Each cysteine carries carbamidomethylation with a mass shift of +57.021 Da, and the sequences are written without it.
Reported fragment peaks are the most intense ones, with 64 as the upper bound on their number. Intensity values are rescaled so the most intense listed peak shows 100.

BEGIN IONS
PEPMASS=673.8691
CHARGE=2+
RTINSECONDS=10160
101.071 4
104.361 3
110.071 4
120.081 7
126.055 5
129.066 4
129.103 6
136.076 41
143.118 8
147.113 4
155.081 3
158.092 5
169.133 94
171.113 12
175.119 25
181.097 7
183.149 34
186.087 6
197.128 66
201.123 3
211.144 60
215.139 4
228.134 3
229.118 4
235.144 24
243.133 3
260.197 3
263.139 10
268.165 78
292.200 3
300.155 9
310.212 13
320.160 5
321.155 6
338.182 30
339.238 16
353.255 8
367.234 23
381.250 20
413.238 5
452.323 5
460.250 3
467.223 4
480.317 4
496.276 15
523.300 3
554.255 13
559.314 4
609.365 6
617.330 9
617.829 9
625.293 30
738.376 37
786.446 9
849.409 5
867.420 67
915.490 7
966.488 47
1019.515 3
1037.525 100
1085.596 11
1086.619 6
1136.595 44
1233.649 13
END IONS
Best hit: IPVAVEIASEYR (99%)
PTMs: none
Mass error: -0.4 ppm
Bonds covered: 11 of 11
Species: Bordetella bronchiseptica
Neutral mass: 1345.724 Da
Order taken from the database: none
Peaks accounted for:
136.076  imm. Y
143.118  VA-CO internal
158.092  y1-NH3+
169.133  PV-CO internal
171.113  VA internal
175.119  y1+
183.149  a2+
197.128  PV internal
201.123  VE-CO internal
211.144  b2+
215.139  EI-CO internal
229.118  VE internal
243.133  EI internal
268.165  PVA internal
292.200  b3-H2O+
300.155  AVE internal
310.212  b3+
321.155  y2-NH3+
338.182  y2+
353.255  a4+
367.234  PVAV internal
381.250  b4+
413.238  AVEI internal
452.323  a5+
467.223  y3+
480.317  b5+
496.276  PVAVE internal
554.255  y4+
609.365  b6+
617.330  y11++
617.829  y11++ 13C
625.293  y5+
738.376  y6+
849.409  y7-H2O+
867.420  y7+
966.488  y8+
1019.515  y9-H2O+
1037.525  y9+
1136.595  y10+
1233.649  y11+
Likely co-fragmented peptide: YVGLEGAVVGIDR, 2+, precursor 674.37. Ions: b2+ 263.139, b3+ 320.160, y4+ 460.250, y8+ 786.446, y9+ 915.490, y11+ 1085.596

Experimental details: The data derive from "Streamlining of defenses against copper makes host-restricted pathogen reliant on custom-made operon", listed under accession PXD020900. The sample under study is from Bordetella bronchiseptica. Conditions of this sample: material: cells; medium: Stainer-Scholte medium. Digested with trypsin. For these measurements the instrument was Q Exactive.